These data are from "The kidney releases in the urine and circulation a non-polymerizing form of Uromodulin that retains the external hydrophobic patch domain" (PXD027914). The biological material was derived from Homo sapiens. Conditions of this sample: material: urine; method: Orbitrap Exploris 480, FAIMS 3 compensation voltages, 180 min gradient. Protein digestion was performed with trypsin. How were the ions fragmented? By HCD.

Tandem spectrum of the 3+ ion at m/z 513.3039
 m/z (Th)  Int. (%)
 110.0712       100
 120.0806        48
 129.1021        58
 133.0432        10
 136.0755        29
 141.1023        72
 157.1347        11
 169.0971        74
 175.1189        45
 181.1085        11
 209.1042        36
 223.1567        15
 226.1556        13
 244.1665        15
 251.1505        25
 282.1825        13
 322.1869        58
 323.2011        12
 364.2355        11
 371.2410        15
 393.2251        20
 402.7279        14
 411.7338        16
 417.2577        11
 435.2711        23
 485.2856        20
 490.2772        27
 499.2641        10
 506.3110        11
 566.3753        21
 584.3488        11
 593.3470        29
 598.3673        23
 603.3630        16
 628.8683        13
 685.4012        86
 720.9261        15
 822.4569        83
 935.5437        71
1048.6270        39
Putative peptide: PAIAHLIHSLNPVR (99%)
Calculated monoisotopic mass: 1536.8889 Da | Protein's organism: Homo sapiens | Specificity: one end was not made by the enzyme
Peak labels:
110.0712 → imm(H)
141.1023 → a_2
169.0971 → b_2
175.1189 → y_1
181.1085 → int AH-CO
209.1042 → int AH
223.1567 → int HL-CO
251.1505 → int HL
282.1825 → b_3
322.1869 → int IAH
364.2355 → int HLI
371.2410 → y_3
393.2251 → int AIAH
402.7279 → y_7-H2O 2+
411.7338 → y_7 2+
435.2711 → int IAHL
485.2856 → y_4
490.2772 → b_5
593.3470 → y_10 2+
598.3673 → y_5
603.3630 → b_6
628.8683 → y_11 2+
685.4012 → y_6
720.9261 → y_13 2+
822.4569 → y_7
935.5437 → y_8
1048.6270 → y_9